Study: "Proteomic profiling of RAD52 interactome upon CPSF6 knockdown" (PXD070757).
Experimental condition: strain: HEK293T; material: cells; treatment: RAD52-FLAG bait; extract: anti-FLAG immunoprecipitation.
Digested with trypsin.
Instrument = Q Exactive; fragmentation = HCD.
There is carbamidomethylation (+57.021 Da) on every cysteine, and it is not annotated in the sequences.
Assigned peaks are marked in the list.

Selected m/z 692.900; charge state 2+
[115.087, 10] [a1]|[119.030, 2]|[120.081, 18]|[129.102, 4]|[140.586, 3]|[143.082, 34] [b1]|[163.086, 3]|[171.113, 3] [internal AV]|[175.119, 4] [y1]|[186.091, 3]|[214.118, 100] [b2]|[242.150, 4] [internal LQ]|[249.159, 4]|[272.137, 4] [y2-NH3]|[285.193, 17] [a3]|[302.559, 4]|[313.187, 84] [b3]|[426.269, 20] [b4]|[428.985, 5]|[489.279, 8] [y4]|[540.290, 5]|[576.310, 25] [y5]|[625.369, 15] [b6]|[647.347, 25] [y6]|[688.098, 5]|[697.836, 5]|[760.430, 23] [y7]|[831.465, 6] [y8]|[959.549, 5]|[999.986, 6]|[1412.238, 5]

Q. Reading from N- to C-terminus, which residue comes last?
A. The residue is arginine (R).

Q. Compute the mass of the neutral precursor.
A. 1383.785 Da = 2 × (m/z − 1.00728).

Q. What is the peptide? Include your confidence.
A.
#1 [Carbamyl]-VAVLQALASTVNR	90%

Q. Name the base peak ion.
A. Identity of m/z 214.118: b2 - the first 2 residues (VA), charge 1+.

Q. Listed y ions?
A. y1, y4, y5, y6, y7 and y8.

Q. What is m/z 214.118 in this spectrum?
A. m/z 214.118 is labelled b2, which refers to the first 2 residues (VA), charge 1+.

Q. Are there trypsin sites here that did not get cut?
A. No site was missed.